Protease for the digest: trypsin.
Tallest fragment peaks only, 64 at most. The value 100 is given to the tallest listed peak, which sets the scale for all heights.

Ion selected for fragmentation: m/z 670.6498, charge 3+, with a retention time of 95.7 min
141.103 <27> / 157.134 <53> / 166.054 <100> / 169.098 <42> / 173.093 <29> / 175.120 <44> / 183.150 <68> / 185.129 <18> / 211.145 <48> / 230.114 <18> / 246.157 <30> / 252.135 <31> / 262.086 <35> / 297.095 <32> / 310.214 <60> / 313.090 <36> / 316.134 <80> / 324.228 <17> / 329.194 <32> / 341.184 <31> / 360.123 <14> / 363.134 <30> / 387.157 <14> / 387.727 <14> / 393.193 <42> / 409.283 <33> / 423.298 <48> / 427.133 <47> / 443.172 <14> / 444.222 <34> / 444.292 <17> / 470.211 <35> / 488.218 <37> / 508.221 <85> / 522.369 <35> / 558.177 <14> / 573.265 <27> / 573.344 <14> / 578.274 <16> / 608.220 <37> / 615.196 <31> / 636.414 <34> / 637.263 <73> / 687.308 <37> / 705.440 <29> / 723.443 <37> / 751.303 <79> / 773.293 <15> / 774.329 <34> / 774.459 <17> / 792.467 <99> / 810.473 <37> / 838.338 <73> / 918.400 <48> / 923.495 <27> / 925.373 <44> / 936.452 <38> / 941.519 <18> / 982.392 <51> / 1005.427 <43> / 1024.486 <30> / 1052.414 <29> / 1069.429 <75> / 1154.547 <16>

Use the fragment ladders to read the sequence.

Charge 3+ and m/z 670.6498 put the neutral mass of the precursor at 2008.928 Da.

y series, read from the C-terminus, beginning at water plus a proton (19.018):
y1 175.120: +156.102 = R
y2 246.157: +71.037 = A
y3 393.193: +147.036 = M(+15.99)
y4 508.221: +115.028 = D
y5 637.263: +129.042 = E
y6 751.303: +114.040 = N
y7 838.338: +87.035 = S
y8 925.373: +87.035 = S
y9 982.392: +57.019 = G
y10 1069.429: +87.037 = S
The gap from the last y ion to the whole peptide (MH+) is 940.51, which corresponds to a stretch of undetermined residues

b-ion series, N-terminus onward, starting at 1.007 (a proton):
b2 211.145: +210.138 = a mass that would fit L/I + P
b3 324.228: +113.083 = L/I
b4 423.298: +99.070 = V
b5 522.369: +99.071 = V
b6 636.414: +114.045 = N
b7 723.443: +87.029 = S
b8 810.473: +87.030 = S
b9 941.519: +131.046 = M

Partial sequence: [gap 210.138]LVVNSSMSGSSNEDM[Oxidation]AR. L stands for leucine or isoleucine, which have the same mass.

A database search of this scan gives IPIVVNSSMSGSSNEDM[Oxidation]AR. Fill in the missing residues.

IP accounts for the 210.138 gap (calc. 210.137).
Peptide mass: 2008.919 Da (calculated).

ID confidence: probable
Fragment matches:
y1	175.120
a2	183.150
b2	211.145
y2	246.157
int PIV	310.214
b3	324.228
y3-CH4SO	329.194
int SMSG	363.134
y3	393.193
int PIVV	409.283
b4	423.298
y4-CH4SO	444.222
y4	508.221
b5	522.369
y5-CH4SO	573.265
b6	636.414
y5	637.263
y6-CH4SO	687.308
b7-H2O	705.440
b7	723.443
y6	751.303
b8-H2O	792.467
b8	810.473
y7	838.338
y9-CH4SO	918.400
b9-H2O	923.495
y8	925.373
b9	941.519
y9	982.392
y10-CH4SO	1005.427
y10-NH3	1052.414
y10	1069.429